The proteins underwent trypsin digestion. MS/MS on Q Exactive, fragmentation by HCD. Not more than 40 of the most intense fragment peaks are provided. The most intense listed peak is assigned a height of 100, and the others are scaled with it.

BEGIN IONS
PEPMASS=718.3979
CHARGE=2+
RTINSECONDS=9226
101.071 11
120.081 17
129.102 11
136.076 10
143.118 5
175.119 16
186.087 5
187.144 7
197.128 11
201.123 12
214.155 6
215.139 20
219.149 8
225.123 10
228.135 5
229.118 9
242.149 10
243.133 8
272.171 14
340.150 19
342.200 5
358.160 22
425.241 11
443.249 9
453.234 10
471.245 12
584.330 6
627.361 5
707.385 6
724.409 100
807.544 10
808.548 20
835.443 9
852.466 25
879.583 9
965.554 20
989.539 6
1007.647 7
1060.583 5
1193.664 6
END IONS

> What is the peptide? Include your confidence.
1. ELDILQPPNGLAR (confidence 99%)

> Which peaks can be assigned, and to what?
  724.409 y7
  852.466 y8
  358.160 b3
  215.139 a2
  965.554 y9
  340.150 b3-H2O
  175.119 y1
  471.245 b4
  201.123 internal LD-CO
  101.071 imm Q
  242.149 internal LQ
  225.123 b2-H2O
  453.234 b4-H2O
  443.249 a4
  835.443 y8-NH3
  229.118 internal LD
  243.133 b2
  1193.664 y11
  214.155 internal LQ-CO
  707.385 y7-NH3
  584.330 b5
  627.361 y6
  342.200 internal LDI

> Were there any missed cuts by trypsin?
None.

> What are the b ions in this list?
b2, b3, b4 and b5.

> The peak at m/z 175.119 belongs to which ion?
mz=175.119; ion=y1; description=the last residue (R), charge 1+